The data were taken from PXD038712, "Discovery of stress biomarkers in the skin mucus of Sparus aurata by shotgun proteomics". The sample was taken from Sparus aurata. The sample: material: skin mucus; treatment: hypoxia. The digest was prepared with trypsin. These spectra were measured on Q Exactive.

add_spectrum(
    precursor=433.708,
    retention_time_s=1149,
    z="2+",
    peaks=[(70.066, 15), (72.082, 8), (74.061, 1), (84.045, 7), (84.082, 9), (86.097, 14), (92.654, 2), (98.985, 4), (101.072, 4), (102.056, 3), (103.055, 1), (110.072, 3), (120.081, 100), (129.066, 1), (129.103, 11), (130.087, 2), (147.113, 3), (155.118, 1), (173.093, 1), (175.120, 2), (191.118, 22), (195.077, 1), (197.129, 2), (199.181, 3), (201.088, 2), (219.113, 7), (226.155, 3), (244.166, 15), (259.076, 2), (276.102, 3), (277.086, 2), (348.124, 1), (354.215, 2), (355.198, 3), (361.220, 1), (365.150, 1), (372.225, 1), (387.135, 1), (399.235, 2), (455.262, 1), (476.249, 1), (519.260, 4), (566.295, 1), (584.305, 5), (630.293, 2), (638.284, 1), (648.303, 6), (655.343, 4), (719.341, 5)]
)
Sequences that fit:
- FAEM[+15.9949]QPK (0.99)
PTMs: oxidation on M4; Calculated monoisotopic mass: 865.4004 Da; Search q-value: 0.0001; From protein: Eukaryotic translation elongation factor 1 gamma (EEF1G, A0A671VRW6); Residues: 233-239; Taxon: Sparus aurata; Precursor neutral mass: 865.401 Da; Stretches of unproven order: none
Fragment annotation: y1 (147.113) | y2 (244.166) | y3 (372.225) | y4 (519.260) | y5 (648.303) | y6 (719.341) | b2 (219.113) | y1-H2O (129.103) | y1-NH3 (130.087) | y2-H2O (226.155) | y3-H2O (354.215) | y3-NH3 (355.198) | y4-CH4SO (455.262) | y5-CH4SO (584.305) | y5-H2O (630.293) | y6-CH4SO (655.343) | a2 (191.118) | internal AE-CO (173.093) | internal AE (201.088) | internal EM[+15.9949]-H2O (259.076) | internal M[+15.9949]Q (276.102) | internal EM[+15.9949] (277.086) | internal AEM[+15.9949] (348.124) | Imm-P (70.066) | Imm-E-H2O (84.045) | Imm-K-NH3 (84.082) | Imm-Q (101.072) | Imm-E (102.056) | Imm-F (120.081)